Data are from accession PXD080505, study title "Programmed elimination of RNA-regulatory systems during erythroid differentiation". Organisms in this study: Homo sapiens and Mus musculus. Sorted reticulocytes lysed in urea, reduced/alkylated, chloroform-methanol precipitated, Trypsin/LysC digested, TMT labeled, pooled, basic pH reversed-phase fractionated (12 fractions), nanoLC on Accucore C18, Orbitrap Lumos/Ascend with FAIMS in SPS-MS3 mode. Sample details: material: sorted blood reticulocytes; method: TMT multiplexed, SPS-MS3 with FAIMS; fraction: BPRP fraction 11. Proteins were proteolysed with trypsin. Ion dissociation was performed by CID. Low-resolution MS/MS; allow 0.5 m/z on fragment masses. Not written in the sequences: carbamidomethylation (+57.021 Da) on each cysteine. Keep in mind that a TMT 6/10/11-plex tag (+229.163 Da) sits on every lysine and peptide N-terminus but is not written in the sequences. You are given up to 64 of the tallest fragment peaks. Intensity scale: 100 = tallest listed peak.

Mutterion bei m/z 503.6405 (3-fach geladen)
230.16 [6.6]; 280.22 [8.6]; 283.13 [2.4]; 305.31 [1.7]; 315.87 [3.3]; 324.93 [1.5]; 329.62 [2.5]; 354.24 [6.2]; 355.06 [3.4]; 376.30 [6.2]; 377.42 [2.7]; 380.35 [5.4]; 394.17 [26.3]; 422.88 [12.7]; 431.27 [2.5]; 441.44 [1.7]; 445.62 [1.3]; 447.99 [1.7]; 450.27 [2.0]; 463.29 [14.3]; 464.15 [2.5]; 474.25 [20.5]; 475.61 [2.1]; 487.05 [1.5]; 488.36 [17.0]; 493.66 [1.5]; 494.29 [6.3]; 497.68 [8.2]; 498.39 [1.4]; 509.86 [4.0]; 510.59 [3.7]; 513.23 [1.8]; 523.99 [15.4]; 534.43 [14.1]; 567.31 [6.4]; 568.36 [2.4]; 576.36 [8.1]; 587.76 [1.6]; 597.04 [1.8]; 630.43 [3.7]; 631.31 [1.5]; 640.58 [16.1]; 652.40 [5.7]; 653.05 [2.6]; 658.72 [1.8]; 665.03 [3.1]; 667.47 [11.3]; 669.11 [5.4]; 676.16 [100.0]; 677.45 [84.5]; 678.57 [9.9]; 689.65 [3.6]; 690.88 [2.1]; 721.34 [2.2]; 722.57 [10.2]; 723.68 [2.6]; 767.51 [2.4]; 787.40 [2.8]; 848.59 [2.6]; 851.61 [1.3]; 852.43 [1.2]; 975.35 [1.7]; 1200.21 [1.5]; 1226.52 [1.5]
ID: KAEGMASK - confident, 99%
PTMs: only the fixed ones
Elemental formula: C57[13C]12H120N13[15N]3O18S
Intensity explained: 31%
Bond coverage: 5 of 7
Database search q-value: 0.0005
Measured neutral mass: 1507.900 Da
Order not shown by the fragments: K1-E3
Fragment matches: 376.30 = y1, 394.17 = b3 2+, 422.88 = b4 2+, 463.29 = y2, 464.15 = y2 iso1, 488.36 = b5 2+, 497.68 = precursor-H2O 3+, 523.99 = b6 2+, 534.43 = y3, 567.31 = b7 2+, 630.43 = a2, 640.58 = b2-H2O, 722.57 = y5, 723.68 = y5 iso1, 787.40 = b3